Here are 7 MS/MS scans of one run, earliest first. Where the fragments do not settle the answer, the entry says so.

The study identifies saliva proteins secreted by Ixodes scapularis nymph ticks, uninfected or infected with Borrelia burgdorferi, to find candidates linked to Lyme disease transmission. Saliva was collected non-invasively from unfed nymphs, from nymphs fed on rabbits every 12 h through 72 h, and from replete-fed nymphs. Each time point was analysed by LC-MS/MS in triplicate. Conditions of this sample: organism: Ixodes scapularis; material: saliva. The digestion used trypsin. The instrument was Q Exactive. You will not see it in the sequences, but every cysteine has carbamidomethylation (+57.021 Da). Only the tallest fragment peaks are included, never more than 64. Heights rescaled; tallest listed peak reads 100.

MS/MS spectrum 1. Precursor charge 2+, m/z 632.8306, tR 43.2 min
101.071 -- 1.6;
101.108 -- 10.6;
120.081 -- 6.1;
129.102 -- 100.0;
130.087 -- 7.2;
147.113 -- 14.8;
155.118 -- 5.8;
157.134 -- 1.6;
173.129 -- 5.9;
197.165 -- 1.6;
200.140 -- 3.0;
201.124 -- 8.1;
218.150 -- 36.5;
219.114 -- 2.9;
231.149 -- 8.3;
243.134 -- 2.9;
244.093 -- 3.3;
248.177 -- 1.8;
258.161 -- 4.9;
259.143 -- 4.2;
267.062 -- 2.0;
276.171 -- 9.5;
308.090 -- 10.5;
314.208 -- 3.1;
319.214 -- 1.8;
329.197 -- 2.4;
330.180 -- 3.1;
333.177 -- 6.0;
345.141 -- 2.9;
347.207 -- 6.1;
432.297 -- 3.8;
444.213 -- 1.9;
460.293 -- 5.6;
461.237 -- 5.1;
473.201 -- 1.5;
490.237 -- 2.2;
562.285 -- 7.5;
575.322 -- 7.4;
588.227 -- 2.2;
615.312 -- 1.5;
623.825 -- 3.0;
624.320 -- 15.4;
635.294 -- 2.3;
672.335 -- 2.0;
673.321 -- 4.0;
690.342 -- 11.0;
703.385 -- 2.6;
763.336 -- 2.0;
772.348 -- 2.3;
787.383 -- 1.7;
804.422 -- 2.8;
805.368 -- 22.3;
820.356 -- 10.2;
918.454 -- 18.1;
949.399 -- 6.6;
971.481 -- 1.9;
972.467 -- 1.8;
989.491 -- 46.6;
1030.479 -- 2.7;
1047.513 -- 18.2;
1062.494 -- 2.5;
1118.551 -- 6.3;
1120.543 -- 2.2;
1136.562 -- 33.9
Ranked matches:
  KFALDQTQDAK, moderate, 75%
Assignments:
- 101.071: imm(Q)
- 101.108: a1
- 120.081: imm(F)
- 129.102: y1-H2O
- 130.087: y1-NH3
- 147.113: y1
- 200.140: y2-H2O
- 201.124: y2-NH3
- 218.150: y2
- 219.114: FA internal
- 244.093: DQ internal
- 248.177: a2
- 258.161: b2-H2O
- 259.143: b2-NH3
- 276.171: b2
- 319.214: a3
- 329.197: b3-H2O
- 330.180: b3-NH3
- 333.177: y3
- 345.141: DQT internal
- 347.207: b3
- 432.297: a4
- 444.213: y4-NH3
- 460.293: b4
- 461.237: y4
- 473.201: DQTQ internal
- 562.285: y5
- 575.322: b5
- 623.825: precursor-H2O^2
- 624.320: precursor-NH3^2
- 672.335: y6-H2O
- 673.321: y6-NH3
- 690.342: y6
- 703.385: b6
- 804.422: b7
- 805.368: y7
- 918.454: y8
- 971.481: y9-H2O
- 972.467: y9-NH3
- 989.491: y9
- 1030.479: b9-NH3
- 1047.513: b9
- 1118.551: b10
- 1136.562: y10

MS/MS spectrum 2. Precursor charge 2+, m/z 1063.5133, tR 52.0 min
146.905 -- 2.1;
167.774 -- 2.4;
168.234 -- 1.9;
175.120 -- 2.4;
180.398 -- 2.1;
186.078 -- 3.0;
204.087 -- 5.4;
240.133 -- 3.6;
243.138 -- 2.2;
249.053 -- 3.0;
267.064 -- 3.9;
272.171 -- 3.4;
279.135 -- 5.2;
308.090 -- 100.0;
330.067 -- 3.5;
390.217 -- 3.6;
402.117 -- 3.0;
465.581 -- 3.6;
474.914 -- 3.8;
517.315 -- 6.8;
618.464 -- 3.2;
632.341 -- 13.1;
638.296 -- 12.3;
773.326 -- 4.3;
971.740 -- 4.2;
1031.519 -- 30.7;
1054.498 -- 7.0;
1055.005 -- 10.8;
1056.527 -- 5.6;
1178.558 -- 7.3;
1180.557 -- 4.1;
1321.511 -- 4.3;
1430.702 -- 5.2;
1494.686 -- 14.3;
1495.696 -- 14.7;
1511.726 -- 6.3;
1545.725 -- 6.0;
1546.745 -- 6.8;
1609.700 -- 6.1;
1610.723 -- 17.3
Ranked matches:
  KQFLN[+0.9840]GGTTPTQVDTM[+15.9949]TNR, moderate, 75%
Assignments:
- 175.120: y1
- 240.133: b2-NH3
- 517.315: b4
- 632.341: b5
- 638.296: y5
- 1031.519: precursor-CH4SO^2
- 1054.498: precursor-H2O^2
- 1055.005: precursor-NH3^2
- 1178.558: y10
- 1494.686: y14
- 1495.696: y14 13C
- 1545.725: y15-CH4SO
- 1609.700: y15

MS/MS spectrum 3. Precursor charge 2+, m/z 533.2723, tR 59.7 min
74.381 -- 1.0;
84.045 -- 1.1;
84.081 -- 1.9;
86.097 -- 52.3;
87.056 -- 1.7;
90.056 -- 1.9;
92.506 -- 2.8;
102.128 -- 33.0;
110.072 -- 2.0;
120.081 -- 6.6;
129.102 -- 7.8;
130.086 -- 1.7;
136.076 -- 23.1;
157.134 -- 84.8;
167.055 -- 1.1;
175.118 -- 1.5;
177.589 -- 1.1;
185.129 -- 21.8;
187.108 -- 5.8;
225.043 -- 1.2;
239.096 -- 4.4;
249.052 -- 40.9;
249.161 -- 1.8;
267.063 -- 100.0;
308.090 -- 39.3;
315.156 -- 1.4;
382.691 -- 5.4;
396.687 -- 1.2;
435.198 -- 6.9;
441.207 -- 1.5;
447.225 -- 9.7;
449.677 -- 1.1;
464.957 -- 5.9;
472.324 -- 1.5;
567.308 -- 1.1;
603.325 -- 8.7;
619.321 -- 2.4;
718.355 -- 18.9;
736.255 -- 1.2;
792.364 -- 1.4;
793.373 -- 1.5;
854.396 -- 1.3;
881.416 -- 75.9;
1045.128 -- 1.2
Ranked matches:
  AIYDRPPYA, very high, 99%
Chemical formula: C50H72N12O14
Error: +0.9 ppm
Peptide ends: one end was not made by the enzyme
Assignments:
- 86.097: imm(L/I)
- 90.056: y1
- 136.076: imm(Y)
- 157.134: a2
- 185.129: b2
- 435.198: YDR internal
- 441.207: y7^2
- 447.225: y4
- 603.325: y5
- 619.321: b5
- 718.355: y6
- 881.416: y7

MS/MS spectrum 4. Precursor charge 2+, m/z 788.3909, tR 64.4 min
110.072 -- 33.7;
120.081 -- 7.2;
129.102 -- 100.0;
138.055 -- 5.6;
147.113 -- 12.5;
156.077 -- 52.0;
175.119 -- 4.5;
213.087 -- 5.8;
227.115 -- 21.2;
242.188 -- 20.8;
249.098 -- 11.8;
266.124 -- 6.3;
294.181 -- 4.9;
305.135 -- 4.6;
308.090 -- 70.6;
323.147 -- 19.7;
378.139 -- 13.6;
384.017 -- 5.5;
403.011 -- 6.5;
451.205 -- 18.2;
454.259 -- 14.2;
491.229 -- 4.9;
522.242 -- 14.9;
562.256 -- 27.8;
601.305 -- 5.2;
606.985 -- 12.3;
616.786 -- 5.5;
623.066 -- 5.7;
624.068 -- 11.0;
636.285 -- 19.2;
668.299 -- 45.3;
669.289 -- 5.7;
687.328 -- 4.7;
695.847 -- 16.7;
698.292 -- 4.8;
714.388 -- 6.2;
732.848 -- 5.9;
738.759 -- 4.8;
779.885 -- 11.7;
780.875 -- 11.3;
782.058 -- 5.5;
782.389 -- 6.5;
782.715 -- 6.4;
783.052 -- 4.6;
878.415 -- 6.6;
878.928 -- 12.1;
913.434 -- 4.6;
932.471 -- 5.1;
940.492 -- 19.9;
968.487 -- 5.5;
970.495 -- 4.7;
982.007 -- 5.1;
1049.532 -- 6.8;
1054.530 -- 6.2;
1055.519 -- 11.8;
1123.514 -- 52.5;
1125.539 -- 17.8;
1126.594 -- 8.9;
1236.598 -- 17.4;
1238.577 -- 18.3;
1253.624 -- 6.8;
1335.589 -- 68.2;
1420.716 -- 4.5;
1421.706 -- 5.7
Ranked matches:
  ANHQANPEFLNLAH, very high, 99%
Chemical formula: C69H102N22O21
Error: +5.2 ppm
Peptide ends: one end was not made by the enzyme
Assignments:
- 110.072: imm(H)
- 120.081: imm(F)
- 156.077: y1
- 227.115: y2
- 305.135: b3-H2O
- 323.147: b3
- 451.205: b4
- 522.242: b5
- 636.285: b6
- 687.328: y12-NH3^2
- 695.847: y12^2
- 714.388: y6
- 779.885: precursor-NH3^2
- 940.492: y8
- 1054.530: y9
- 1253.624: y11
- 1420.716: b13

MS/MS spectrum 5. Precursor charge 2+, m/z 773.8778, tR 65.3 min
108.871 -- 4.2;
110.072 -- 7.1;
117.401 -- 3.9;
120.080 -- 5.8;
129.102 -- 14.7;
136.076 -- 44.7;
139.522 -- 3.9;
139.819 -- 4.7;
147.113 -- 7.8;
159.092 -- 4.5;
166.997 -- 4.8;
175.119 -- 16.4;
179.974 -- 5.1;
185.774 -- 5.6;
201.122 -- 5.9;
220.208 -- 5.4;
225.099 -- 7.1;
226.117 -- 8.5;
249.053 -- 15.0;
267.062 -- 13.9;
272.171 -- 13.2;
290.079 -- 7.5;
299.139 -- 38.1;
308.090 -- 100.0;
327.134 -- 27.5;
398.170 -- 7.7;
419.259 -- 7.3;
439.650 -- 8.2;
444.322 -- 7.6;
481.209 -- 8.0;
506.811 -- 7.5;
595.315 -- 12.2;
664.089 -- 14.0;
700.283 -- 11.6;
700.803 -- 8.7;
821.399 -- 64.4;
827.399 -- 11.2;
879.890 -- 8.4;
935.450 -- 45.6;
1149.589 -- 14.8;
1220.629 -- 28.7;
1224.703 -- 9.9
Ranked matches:
  YYATLNPEWHPR, very high, 99%
Chemical formula: C73H99N19O19
Error: +3.0 ppm
Peptide ends: one end was not made by the enzyme
Assignments:
- 110.072: imm(H)
- 136.076: imm(Y)
- 159.092: imm(W)
- 175.119: y1
- 272.171: y2
- 299.139: a2
- 327.134: b2
- 398.170: b3
- 481.209: b4-H2O
- 595.315: y4
- 821.399: y6
- 935.450: y7
- 1149.589: y9
- 1220.629: y10

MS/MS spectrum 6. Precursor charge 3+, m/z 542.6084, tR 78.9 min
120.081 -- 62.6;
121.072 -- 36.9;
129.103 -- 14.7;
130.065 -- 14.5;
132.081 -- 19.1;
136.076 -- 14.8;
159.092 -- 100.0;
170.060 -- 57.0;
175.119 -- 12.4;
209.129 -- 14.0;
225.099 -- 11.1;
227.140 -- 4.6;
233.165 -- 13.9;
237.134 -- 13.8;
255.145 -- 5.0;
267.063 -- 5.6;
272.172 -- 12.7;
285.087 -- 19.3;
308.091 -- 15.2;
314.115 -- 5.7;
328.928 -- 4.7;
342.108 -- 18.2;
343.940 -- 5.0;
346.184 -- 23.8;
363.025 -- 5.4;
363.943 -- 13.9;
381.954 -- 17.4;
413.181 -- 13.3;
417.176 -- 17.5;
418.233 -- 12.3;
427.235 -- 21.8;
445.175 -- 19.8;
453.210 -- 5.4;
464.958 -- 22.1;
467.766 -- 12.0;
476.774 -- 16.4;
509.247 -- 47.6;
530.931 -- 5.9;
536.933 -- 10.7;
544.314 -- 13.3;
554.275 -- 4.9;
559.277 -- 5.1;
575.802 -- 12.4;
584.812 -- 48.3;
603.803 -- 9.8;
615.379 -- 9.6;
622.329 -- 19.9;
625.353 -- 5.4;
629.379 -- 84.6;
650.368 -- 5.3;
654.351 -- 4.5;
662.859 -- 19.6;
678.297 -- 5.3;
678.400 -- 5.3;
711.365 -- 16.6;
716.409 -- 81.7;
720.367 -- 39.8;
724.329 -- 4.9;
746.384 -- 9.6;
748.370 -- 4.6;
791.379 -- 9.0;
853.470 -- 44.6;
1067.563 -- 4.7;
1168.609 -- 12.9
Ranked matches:
  WN[+0.9840]GVTDVHSPLFPR, high, 90%
Chemical formula: C75H108N20O21
Error: +2.2 ppm
Assignments:
- 120.081: imm(F)
- 159.092: imm(W)
- 175.119: y1
- 225.099: HS internal
- 237.134: VH internal
- 255.145: y2-NH3
- 272.172: y2
- 285.087: b2-NH3
- 342.108: b3-NH3
- 418.233: y7-H2O^2
- 427.235: y7^2
- 453.210: TDVH internal
- 467.766: y8-H2O^2
- 476.774: y8^2
- 536.933: precursor-NH3^3
- 575.802: y10-H2O^2
- 584.812: y10^2
- 629.379: y5
- 654.351: y12-NH3^2
- 662.859: y12^2
- 711.365: y13-H2O^2
- 716.409: y6
- 720.367: y13^2
- 853.470: y7
- 1067.563: y9
- 1168.609: y10

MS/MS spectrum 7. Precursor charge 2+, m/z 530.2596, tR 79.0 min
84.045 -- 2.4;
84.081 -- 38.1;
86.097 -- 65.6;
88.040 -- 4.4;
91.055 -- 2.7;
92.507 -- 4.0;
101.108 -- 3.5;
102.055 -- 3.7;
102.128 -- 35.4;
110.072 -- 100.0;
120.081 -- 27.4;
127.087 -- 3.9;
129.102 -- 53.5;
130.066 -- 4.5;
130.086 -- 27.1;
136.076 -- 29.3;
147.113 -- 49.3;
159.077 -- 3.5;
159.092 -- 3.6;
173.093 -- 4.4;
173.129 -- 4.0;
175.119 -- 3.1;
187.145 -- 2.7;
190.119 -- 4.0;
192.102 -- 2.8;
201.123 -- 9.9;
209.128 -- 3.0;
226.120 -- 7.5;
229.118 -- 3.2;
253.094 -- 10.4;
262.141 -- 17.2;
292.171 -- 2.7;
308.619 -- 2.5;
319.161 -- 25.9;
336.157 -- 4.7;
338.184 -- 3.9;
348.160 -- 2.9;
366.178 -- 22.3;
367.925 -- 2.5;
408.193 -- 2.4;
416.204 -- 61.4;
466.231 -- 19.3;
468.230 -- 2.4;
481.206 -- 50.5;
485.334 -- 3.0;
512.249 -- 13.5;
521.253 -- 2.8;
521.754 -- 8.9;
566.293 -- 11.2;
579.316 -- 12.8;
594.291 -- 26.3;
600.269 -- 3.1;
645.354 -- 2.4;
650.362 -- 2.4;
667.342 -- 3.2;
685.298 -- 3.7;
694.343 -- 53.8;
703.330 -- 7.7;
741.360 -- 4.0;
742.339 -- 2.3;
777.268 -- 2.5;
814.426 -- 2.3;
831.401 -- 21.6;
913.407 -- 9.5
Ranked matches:
  [+27.9949]-SLHDIFGDK, high, 85%
Chemical formula: C47H70N12O16
Error: +1.3 ppm
Assignments:
- 84.081: imm(K-NH3)
- 86.097: imm(L/I)
- 88.040: a1
- 101.108: imm(K)
- 110.072: imm(H)
- 120.081: imm(F)
- 129.102: y1-H2O
- 130.086: y1-NH3
- 147.113: y1
- 201.123: a2
- 229.118: b2
- 253.094: HD internal
- 262.141: y2
- 319.161: y3
- 338.184: a3
- 366.178: b3
- 416.204: y7^2
- 466.231: y4
- 481.206: b4
- 521.253: precursor-H2O^2
- 566.293: a5
- 579.316: y5
- 594.291: b5
- 694.343: y6
- 741.360: b6
- 831.401: y7
- 913.407: b8